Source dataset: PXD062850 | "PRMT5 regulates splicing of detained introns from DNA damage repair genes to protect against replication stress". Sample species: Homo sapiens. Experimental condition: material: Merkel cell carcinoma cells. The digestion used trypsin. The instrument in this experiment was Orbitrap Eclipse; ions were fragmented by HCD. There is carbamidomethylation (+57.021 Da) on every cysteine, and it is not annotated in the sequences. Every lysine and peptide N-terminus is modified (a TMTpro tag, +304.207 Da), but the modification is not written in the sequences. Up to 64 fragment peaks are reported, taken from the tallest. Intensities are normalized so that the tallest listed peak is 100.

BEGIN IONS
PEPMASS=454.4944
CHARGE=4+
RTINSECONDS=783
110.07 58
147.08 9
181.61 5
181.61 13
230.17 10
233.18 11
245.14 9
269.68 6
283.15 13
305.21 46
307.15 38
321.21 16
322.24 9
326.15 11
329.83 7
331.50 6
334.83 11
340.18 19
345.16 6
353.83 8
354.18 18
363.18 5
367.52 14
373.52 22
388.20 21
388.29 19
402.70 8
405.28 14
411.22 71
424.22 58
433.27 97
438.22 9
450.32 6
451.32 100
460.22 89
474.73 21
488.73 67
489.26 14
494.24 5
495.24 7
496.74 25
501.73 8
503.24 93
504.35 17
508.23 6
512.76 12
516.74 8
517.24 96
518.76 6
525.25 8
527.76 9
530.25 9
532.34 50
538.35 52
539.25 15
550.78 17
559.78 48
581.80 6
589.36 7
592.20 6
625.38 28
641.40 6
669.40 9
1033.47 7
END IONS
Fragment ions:
451.32 y1 +K
538.35 y2 +S
269.68 y2^2
625.38 y3 +S
525.25 y7^2
433.27 b1 +Q
532.34 b2 +V
669.40 b3 +H
460.22 b5^2 +PD[Cation:Ca]
539.25 b7^2 +TG
516.74 y7-NH3^2
501.73 b6-H2O^2
530.25 b7-H2O^2
405.28 a1
504.35 a2
641.40 a3
110.07 imm(H)
305.21 tag ion
Proposed sequence: QVHPDTGISSK with a calcium ion in place of two protons (+37.947 Da) (unlocalised)
How sure: strong
Measured neutral mass: 1813.948 Da